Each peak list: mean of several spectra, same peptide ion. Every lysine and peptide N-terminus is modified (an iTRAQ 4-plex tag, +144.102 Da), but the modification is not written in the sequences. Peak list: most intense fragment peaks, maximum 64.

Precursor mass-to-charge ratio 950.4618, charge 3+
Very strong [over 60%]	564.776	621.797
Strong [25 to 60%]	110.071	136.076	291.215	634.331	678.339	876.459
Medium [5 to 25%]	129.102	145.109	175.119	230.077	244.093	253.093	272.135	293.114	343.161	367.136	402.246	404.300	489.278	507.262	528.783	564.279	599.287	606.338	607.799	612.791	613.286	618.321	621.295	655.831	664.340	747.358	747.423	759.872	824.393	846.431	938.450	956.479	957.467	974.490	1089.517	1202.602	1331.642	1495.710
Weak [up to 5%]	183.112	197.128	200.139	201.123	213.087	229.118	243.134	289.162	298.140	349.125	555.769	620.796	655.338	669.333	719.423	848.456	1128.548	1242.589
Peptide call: IDNFLEHDNIYELDQVEESLNR (0.99)
Chemical formula: C121[13C]3H189N32[15N]O44 | Theoretical neutral mass: 2848.3637 Da | Cleavages seen: 18 of 21 | Order taken from the database: I1-F4
Fragment annotation:
175.119,y1
289.162,y2
402.246,y3
489.278,y4
618.321,y5
747.358,y6
846.431,y7
974.490,y8
1089.517,y9
1202.602,y10
1331.642,y11
634.331,b4
747.423,b5
876.459,b6
507.262,b7 2+
1128.548,b8
564.776,b8 2+
1242.589,b9
621.797,b9 2+
678.339,b10 2+
759.872,b11 2+
824.393,b12 2+
938.450,b14 2+
272.135,y2-NH3
956.479,y8-H2O
957.467,y8-NH3
555.769,b8-H2O 2+
612.791,b9-H2O 2+
613.286,b9-NH3 2+
669.333,b10-H2O 2+
606.338,a4
719.423,a5
848.456,a6
183.112,int SL-H2O
201.123,int SL
229.118,int LD
230.077,int DN
243.134,int LE
244.093,int DQ
253.093,int HD
293.114,int YE
343.161,int DNI
367.136,int HDN
110.071,Imm-H
136.076,Imm-Y
145.109,whole tag

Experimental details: The analysed material came from Plasmodium falciparum. Fragmentation method: HCD.